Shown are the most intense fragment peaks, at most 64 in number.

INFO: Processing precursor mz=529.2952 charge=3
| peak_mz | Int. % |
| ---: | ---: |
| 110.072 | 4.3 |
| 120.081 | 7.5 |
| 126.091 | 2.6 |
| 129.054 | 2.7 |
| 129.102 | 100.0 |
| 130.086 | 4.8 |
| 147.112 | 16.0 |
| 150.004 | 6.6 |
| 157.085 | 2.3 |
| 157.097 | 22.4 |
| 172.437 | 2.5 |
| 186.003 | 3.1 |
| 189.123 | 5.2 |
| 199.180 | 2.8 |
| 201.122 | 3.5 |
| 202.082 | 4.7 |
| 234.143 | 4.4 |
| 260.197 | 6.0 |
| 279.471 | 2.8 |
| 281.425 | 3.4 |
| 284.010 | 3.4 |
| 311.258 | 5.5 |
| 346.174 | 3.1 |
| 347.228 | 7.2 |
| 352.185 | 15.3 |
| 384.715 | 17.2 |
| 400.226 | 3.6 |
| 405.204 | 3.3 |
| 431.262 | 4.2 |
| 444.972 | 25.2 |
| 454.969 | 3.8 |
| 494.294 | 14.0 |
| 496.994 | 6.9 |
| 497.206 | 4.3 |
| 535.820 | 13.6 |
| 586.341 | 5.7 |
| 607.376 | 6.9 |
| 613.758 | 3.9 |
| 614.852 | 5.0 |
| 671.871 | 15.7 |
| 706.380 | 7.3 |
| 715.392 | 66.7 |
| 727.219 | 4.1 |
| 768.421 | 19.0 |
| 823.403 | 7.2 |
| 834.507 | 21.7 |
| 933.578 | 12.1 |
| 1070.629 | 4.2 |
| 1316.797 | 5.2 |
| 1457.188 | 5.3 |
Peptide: GVSNGTHVNILFSLK (prob. 99%)
Mods: none
Taxon: Homo sapiens
Order not shown by the fragments: G1-V2, N9-I10
Peak identities:
  110.072 imm H
  120.081 imm F
  129.102 a2
  130.086 y1-NH3
  147.112 y1
  157.097 b2
  201.122 int SL
  202.082 int SN
  260.197 y2
  347.228 y3
  494.294 y4
  535.820 y9++
  586.341 y10++
  607.376 y5
  614.852 y11++
  671.871 y12++
  706.380 y13-H2O++
  715.392 y13++
  834.507 y7
  933.578 y8
  1070.629 y9

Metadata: The sample derives from Homo sapiens. Digestion was done with trypsin. The peptide ions were fragmented by HCD.